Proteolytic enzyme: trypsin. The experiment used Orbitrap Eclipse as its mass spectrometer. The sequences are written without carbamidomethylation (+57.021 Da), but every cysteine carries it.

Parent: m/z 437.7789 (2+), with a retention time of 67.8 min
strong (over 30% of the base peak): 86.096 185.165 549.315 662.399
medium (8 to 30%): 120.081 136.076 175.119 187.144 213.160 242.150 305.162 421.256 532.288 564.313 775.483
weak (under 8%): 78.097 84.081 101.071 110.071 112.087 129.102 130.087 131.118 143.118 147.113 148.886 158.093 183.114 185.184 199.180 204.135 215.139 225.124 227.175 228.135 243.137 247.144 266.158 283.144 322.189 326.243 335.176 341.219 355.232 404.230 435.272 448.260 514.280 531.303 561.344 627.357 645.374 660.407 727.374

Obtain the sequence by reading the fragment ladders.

The precursor m/z of 437.7789 at charge 2+ translates to a neutral mass of 873.543 Da.

Series: y; read from: C-terminus; start: water plus a proton (19.018):
y1 175.119: +156.101 = R
y2 322.189: +147.070 = F
y3 421.256: +99.067 = V
y4 549.315: +128.059 = Q
y5 662.399: +113.084 = L/I
y6 775.483: +113.084 = L/I
From the last y ion to the intact peptide (MH+): 99.07 = V

b ions: N-terminus first, starting mass one proton (1.007):
b2 213.160: +212.153 = maybe L/I + V; order not shown
b3 326.243: +113.083 = L/I

VLLQVFR, calculated mass 873.544 Da, is the peptide that was matched. Note that the steps do not separate L from I.

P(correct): 99%
Assigned peaks:
86.096  immonium L/I
101.071  immonium Q
112.087  immonium R-NH3
120.081  immonium F
158.093  y1-NH3
175.119  y1
185.165  a2
199.180  int(LL-CO)
213.160  b2
227.175  int(LL)
228.135  int(QV)
242.150  int(LQ)
247.144  int(VF)
305.162  y2-NH3
322.189  y2
326.243  b3
341.219  int(LQV)
355.232  int(LLQ)
404.230  y3-NH3
421.256  y3
531.303  y4-H2O
532.288  y4-NH3
549.315  y4
645.374  y5-NH3
662.399  y5
775.483  y6